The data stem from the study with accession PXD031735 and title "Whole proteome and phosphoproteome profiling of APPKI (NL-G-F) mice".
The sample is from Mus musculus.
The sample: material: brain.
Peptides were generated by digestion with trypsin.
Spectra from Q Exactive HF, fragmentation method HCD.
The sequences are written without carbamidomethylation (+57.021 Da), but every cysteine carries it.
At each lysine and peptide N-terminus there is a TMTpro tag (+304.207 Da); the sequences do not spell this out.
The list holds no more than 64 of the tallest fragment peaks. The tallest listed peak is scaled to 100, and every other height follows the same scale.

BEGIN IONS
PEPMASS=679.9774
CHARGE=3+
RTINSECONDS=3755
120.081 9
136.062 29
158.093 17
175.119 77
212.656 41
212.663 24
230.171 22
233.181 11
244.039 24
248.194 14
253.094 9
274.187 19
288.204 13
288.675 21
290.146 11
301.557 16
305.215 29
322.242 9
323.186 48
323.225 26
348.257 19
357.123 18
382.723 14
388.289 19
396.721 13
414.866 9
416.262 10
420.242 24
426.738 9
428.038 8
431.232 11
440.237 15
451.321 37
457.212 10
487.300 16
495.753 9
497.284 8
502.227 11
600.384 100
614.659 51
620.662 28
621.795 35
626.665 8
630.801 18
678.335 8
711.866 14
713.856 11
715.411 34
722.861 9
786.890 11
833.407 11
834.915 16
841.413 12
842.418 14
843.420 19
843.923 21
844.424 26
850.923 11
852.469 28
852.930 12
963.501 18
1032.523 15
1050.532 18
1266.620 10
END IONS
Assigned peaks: 120.081: F immonium, 158.093: y1-NH3, 175.119: y1, 288.204: y2, 288.675: b2++, 305.215: cleaved tag, 323.186: b3-H3PO4++, 396.721: b4-H3PO4++, 416.262: y3, 420.242: b1, 426.738: y7++, 487.300: y4, 600.384: y5, 715.411: y6, 852.469: y7, 963.501: y8-H2O, 1050.532: y9-H3PO4
Proposed peptides:
- DRS(+79.97)FS(+79.97)EHDLAQLR (confidence 99%)
Modified residues: phosphorylation on S3 and phosphorylation on S5
Chemical formula: C74[13C]7H131N23[15N]2O32P2
Monoisotopic mass: 2036.9043 Da
Explained intensity: 38%
Backbone bonds with an ion: 9 of 12
Protein: Protein spire homolog 2 (Spire2, Q8K1S6)
Location: 441-453
Taxon: Mus musculus
Measured neutral mass: 2036.910 Da